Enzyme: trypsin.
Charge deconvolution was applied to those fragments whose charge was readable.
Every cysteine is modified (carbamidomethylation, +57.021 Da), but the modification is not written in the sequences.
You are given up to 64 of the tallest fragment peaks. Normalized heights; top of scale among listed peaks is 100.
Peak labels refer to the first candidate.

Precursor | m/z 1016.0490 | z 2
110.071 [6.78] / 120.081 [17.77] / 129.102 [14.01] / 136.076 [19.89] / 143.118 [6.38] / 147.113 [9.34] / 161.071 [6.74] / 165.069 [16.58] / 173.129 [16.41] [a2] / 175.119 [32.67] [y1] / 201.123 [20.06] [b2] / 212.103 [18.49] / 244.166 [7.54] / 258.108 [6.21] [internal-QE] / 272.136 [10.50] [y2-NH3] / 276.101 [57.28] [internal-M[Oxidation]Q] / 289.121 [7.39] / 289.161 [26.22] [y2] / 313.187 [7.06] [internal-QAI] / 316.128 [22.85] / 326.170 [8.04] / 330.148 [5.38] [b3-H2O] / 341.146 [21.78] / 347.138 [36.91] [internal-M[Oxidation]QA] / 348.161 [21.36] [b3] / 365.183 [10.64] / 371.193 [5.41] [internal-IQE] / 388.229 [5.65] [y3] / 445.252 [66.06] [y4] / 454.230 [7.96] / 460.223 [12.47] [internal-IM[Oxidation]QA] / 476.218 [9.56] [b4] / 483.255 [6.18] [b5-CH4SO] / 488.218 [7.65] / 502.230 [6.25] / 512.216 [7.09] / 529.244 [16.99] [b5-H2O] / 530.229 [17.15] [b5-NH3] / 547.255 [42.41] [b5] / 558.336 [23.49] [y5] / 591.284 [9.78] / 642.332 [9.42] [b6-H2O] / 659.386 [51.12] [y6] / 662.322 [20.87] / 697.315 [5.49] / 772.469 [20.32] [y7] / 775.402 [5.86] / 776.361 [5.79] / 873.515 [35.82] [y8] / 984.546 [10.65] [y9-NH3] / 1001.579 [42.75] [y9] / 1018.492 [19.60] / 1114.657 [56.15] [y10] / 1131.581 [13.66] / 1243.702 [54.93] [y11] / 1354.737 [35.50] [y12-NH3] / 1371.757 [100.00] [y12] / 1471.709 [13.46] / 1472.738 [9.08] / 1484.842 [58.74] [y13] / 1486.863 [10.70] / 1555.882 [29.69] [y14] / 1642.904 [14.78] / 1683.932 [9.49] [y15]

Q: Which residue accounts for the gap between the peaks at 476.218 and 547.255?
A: Measured gap 71.037 versus residue mass 71.037: a match to alanine (A).

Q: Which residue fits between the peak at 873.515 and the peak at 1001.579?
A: A gap of 128.064 fits glutamine (Q), residue mass 128.059.

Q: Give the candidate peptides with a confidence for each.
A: SIM[Oxidation]QAIQELQTLTLGVNR [0.99]